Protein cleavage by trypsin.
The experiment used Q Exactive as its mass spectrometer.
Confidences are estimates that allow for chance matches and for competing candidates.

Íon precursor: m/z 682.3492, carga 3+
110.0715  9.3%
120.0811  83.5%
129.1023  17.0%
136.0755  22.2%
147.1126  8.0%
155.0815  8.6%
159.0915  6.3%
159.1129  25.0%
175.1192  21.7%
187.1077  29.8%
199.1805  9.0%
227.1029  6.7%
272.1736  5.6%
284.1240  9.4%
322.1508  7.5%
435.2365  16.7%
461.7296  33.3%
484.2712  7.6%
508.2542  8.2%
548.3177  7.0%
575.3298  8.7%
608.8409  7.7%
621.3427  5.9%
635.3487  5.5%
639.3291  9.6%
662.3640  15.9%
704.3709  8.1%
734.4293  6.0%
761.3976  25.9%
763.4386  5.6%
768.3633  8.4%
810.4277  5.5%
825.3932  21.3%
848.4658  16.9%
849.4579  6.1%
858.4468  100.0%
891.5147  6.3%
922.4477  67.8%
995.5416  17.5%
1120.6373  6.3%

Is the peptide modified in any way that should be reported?
Yes. Reportable: oxidation on M16.

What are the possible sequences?
VSPSHILNFQPGEAFM(ox)VR (confidence 99%)

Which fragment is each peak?
175.1192 y1 | 639.3291 y5 | 768.3633 y6 | 825.3932 y7 | 922.4477 y8 | 461.7296 y8++ | 187.1077 b2 | 508.2542 b5 | 621.3427 b6 | 734.4293 b7 | 848.4658 b8 | 995.5416 b9 | 575.3298 y5-CH4SO | 704.3709 y6-CH4SO | 761.3976 y7-CH4SO | 858.4468 y8-CH4SO | 159.1129 a2 | 155.0815 PG internal | 284.1240 PGE internal | 322.1508 PSH internal | 435.2365 PSHI internal | 548.3177 PSHIL internal | 662.3640 PSHILN internal | 110.0715 immonium H | 120.0811 immonium F

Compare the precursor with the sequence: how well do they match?
Expected m/z 682.3473; deviation +2.8 ppm.

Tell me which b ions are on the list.
b2, b5, b6, b7, b8 and b9.